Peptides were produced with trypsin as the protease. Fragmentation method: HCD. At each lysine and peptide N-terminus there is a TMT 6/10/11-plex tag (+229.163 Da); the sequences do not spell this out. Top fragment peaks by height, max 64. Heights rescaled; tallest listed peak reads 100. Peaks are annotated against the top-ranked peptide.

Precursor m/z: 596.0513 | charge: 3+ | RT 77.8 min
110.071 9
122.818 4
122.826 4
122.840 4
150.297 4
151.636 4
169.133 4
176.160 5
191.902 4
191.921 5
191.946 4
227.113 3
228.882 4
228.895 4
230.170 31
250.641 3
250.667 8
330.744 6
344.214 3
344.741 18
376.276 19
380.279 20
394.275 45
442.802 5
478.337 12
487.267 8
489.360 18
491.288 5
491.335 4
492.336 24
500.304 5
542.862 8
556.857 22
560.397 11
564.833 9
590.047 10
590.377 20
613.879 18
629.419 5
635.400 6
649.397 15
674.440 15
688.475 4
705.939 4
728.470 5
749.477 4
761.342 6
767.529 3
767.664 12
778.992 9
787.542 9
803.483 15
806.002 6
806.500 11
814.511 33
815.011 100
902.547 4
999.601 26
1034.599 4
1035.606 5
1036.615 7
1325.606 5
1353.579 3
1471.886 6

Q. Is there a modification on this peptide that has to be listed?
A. Modifications to report: none.

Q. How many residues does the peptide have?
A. It has 10 residues.

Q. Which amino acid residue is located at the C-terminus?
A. Lysine, i.e. K.

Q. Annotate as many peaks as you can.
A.
376.276  y1
489.360  y2
560.397  y3
674.440  y4
803.483  y5
902.547  y6
999.601  y7
500.304  y7 2+
728.470  y9 2+
688.475  b2
344.741  b2 2+
787.542  b3
394.275  b3 2+
442.802  b4 2+
492.336  b5 2+
556.857  b6 2+
613.879  b7 2+
649.397  b8 2+
705.939  b9 2+
590.047  precursor-H2O 3+
590.377  precursor-NH3 3+
230.170  tag ion

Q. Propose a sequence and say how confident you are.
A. TKVPVENALK
Probability: 99%
Other candidates: nothing close

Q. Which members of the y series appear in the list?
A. y1, y2, y3, y4, y5, y6, y7 and y9.

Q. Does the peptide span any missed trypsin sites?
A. It contains 1, located after K2.